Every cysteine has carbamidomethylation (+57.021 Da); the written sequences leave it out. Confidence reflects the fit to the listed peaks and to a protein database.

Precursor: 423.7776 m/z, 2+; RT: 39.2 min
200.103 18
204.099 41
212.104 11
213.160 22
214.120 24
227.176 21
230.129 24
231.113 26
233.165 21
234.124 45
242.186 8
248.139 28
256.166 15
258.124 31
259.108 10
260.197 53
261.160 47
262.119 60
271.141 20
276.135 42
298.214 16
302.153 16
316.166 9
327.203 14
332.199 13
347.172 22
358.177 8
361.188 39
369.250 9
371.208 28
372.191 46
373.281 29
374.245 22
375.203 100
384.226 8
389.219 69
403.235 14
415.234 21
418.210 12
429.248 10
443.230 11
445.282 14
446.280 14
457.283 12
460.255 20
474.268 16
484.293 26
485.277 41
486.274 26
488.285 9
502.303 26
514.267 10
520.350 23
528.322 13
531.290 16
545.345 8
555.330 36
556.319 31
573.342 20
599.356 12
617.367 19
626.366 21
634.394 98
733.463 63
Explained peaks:
y2 +LK: 260.197
y3 +L: 373.281
y4 +F: 520.350
y5 +N: 634.394
y6 +V: 733.463
b2 +LV: 213.160
b3 +N: 327.203
b4 +F: 474.268
y2-H2O: 242.186
y5-NH3: 617.367
a4: 446.280
internal-VNF: 361.188
internal-FLL: 374.245
internal-NFL: 375.203
internal-NFLL: 488.285
Ranking:
#1 LVNFLLK 99%
Modified residues: none; Explained intensity: 32%; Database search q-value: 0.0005; Protein: Bleomycin hydrolase (LOC113515110, A0ABM3ML01); Species: Galleria mellonella; Stretches of unproven order: L6-K7

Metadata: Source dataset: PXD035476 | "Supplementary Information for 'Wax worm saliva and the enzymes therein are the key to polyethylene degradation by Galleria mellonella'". Sample origin: Galleria mellonella. Experimental condition: material: saliva; time: larva; medium: beeswax. Digestion: trypsin. Note that the instrument was Q Exactive HF.